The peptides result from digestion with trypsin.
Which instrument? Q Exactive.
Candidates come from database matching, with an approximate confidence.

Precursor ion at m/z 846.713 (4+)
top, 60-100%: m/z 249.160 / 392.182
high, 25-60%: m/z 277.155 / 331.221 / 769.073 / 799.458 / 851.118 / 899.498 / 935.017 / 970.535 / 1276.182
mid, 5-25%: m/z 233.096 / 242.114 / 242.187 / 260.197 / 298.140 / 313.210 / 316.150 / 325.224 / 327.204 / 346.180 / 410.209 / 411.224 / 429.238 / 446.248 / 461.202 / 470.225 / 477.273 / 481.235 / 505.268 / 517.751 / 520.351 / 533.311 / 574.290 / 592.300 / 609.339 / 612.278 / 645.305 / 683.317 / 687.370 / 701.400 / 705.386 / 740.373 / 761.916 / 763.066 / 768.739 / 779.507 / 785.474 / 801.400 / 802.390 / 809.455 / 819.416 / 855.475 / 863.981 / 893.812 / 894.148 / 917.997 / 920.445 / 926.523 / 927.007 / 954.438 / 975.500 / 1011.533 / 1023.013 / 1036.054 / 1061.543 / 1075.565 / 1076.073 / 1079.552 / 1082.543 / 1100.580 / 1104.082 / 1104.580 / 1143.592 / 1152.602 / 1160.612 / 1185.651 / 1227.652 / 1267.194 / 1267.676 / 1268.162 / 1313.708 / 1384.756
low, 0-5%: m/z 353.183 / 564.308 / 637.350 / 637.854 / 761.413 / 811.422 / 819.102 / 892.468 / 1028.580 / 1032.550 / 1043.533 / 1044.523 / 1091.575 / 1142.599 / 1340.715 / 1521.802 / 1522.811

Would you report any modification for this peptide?
No reportable modification.

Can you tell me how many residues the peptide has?
30 amino acid residues.

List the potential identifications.
1. YLDLSIKPPSAQMAAAEPVKIVIEPFEDRR, 99%

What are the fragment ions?
331.221 = y2 +RR, 446.248 = y3 +D, 819.416 = y6 +PFE, 410.209 = y6++, 1061.543 = y8 +IE, 1160.612 = y9 +V, 637.350 = y10++ +I, 701.400 = y11++ +K, 799.458 = y13++ +PV, 533.311 = y13+++, 863.981 = y14++ +E, 899.498 = y15++ +A, 935.017 = y16++ +A, 970.535 = y17++ +A, 1036.054 = y18++ +M, 1227.652 = y22++, 1276.182 = y23++ +P, 851.118 = y23+++, 893.812 = y24+++ +K, 277.155 = b2 +YL, 392.182 = b3 +D, 505.268 = b4 +L, 592.300 = b5 +S, 705.386 = b6 +I, 1185.651 = b11, 1313.708 = b12 +Q, 313.210 = y2-H2O, 801.400 = y6-H2O, 802.390 = y6-NH3, 1043.533 = y8-H2O, 1044.523 = y8-NH3, 1142.599 = y9-H2O, 1143.592 = y9-NH3, 1384.756 = y11-NH3, 855.475 = y14-NH3++, 1091.575 = y19-NH3++, 1267.676 = y23-NH3++, 574.290 = b5-H2O, 687.370 = b6-H2O, 1104.082 = b21-NH3++, 249.160 = a2, 477.273 = a4, 564.308 = a5, 242.187 = int. IK, 298.140 = int. AEP, 316.150 = int. DLS, 325.224 = int. PVK, 353.183 = int. PPSA, 429.238 = int. LDLS, 612.278 = int. PPSAQM, 645.305 = int. PFEDR, 637.854 = y10++ 13C, 894.148 = y24+++ 13C, 1104.580 = b21-NH3++ 13C

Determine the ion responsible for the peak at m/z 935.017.
At m/z 935.017 the ion is y16++, which denotes the last 16 residues (AAEPVKIVIEPFEDRR), charge 2+.

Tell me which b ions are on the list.
b2, b3, b4, b5, b6, b11 and b12.

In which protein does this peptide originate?
Lipoprotein (NITMOv2_0584, A0A0K2G7W4), residues 29 to 58.